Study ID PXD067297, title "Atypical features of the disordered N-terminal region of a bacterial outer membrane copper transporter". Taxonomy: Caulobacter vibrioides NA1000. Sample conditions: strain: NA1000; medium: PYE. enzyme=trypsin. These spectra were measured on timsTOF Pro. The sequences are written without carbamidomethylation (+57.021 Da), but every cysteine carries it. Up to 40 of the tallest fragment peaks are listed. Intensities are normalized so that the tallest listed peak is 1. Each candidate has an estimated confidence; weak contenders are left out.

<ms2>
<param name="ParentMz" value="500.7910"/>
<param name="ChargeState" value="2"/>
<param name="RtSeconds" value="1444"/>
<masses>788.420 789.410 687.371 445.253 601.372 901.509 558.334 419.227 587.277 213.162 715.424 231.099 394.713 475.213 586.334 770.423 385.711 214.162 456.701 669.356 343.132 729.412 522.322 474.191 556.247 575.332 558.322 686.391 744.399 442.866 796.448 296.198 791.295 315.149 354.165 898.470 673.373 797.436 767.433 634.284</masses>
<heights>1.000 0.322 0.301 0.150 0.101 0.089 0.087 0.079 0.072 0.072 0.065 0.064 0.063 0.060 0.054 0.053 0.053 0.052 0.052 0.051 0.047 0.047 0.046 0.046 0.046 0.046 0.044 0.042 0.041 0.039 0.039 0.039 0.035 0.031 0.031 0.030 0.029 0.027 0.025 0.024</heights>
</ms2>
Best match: VLTELNGVR (confidence 0.99)
Chemical formula: C43H77N13O14
Calculated mass: 999.5713 Da
Precursor error: -3.8 ppm
Matched intensity: 56%
Bond coverage: 5 of 8
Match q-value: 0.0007
Protein match: Uncharacterized protein (CCNA_00236, A0A0H3C339)
Position in protein: 334-342
Precursor neutral mass: 999.567 Da
Annotation: 213.16: b2+; 231.10: internal-TE; 296.20: b3-H2O+; 385.71: y7-H2O++; 394.71: y7++; 445.25: y4+; 558.33: y5+; 669.36: y6-H2O+; 687.37: y6+; 770.42: y7-H2O+; 788.42: y7+; 901.51: y8+